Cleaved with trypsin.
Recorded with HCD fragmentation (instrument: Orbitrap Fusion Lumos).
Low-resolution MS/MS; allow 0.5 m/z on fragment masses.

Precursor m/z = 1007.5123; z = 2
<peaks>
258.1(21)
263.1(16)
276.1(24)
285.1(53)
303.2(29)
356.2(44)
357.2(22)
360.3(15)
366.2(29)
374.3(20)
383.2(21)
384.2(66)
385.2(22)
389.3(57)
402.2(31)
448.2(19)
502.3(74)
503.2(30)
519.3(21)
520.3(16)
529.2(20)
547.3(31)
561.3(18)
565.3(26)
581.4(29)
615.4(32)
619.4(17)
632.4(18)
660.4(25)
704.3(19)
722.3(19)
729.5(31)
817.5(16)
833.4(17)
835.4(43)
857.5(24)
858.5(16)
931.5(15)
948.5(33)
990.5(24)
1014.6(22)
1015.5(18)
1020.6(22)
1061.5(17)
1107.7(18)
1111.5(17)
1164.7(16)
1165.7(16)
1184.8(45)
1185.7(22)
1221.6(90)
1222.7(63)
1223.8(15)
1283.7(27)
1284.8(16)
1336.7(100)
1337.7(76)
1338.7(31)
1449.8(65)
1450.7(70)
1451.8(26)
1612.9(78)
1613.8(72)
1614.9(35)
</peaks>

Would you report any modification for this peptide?
No reportable modification.

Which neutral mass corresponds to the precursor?
In daltons, 2013.010, from (m/z − 1.00728) × 2.

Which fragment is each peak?
276.1 [y2], 389.3 [y3], 502.3 [y4], 615.4 [y5], 729.5 [y6], 857.5 [y7], 1020.6 [y8], 1107.7 [y9], 1164.7 [y10], 1221.6 [y11], 1336.7 [y12], 1449.8 [y13], 1612.9 [y14], 303.2 [b4], 402.2 [b5], 565.3 [b6], 258.1 [y2-H2O], 285.1 [b4-H2O], 384.2 [b5-H2O], 547.3 [b6-H2O], 660.4 [b7-H2O], 374.3 [a5], 385.2 [b5-H2O M+1], 503.2 [y4 M+1], 858.5 [y7 M+1], 1222.7 [y11 M+1], 1337.7 [y12 M+1], 1450.7 [y13 M+1], 1613.8 [y14 M+1]

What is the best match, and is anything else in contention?
- GSGTVYLDGGSYQNIILEK	99%

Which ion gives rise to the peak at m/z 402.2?
The peak at m/z 402.2 is b5: the first 5 residues (GSGTV), charge 1+.

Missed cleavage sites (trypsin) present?
None present.

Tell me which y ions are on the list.
y2, y3, y4, y5, y6, y7, y8, y9, y10, y11, y12, y13 and y14.